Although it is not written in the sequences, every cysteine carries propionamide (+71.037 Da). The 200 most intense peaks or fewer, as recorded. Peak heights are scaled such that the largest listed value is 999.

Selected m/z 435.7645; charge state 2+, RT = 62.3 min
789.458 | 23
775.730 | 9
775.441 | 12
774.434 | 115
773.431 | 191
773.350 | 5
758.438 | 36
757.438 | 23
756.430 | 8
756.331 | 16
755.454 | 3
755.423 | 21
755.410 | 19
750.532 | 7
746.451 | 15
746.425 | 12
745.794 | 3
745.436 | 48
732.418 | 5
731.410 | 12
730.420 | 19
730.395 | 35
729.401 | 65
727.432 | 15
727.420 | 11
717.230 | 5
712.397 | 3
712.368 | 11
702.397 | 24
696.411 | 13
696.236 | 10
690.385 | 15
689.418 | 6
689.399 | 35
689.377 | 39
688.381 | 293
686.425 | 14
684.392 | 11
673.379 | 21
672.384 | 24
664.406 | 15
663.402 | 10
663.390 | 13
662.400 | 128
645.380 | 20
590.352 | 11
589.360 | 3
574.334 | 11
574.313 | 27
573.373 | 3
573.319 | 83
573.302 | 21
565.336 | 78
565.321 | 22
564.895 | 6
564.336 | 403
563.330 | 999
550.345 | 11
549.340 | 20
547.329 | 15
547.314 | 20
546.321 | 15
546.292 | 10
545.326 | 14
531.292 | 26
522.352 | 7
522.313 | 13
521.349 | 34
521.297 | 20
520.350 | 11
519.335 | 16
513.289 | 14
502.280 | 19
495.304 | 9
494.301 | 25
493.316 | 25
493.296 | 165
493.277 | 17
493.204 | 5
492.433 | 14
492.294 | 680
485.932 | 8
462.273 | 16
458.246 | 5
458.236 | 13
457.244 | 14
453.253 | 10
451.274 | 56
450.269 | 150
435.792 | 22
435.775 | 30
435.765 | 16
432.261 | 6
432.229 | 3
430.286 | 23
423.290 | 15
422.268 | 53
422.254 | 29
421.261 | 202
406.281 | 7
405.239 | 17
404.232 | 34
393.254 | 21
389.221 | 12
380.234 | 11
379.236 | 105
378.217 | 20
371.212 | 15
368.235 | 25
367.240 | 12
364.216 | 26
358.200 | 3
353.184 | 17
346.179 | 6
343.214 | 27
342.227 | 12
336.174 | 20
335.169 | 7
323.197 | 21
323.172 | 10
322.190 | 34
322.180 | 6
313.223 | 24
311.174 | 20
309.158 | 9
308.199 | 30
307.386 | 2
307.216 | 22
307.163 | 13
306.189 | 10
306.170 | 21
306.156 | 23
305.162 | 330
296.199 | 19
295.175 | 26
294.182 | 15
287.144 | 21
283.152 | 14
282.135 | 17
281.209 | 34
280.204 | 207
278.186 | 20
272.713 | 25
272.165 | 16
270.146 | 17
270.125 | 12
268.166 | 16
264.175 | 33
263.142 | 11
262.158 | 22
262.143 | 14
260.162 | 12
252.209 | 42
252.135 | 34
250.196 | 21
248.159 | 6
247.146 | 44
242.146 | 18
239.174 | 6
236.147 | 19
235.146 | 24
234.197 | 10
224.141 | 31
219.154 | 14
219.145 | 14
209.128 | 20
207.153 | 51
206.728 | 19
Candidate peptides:
#1 KPLE[-18.0106]VFR (tentative, 55%)
Neutral mass: 869.514 Da
Assigned peaks: {"209.128": "b2-NH3", "305.162": "y2-NH3", "322.190": "y2", "404.232": "y3-NH3", "405.239": "y3-NH3 M+1", "421.261": "y3", "422.268": "y3 M+1", "432.261": "b4-H2O", "435.765": "parent²⁺", "450.269": "b4", "451.274": "b4 M+1", "521.349": "a5", "522.352": "a5 M+1", "549.340": "b5", "550.345": "b5 M+1", "645.380": "y5", "696.411": "b6"}

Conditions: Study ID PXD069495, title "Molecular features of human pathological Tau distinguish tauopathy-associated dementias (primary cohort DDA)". The biological material was derived from Homo sapiens. Proteins were proteolysed with trypsin. Instrument: timsTOF Pro.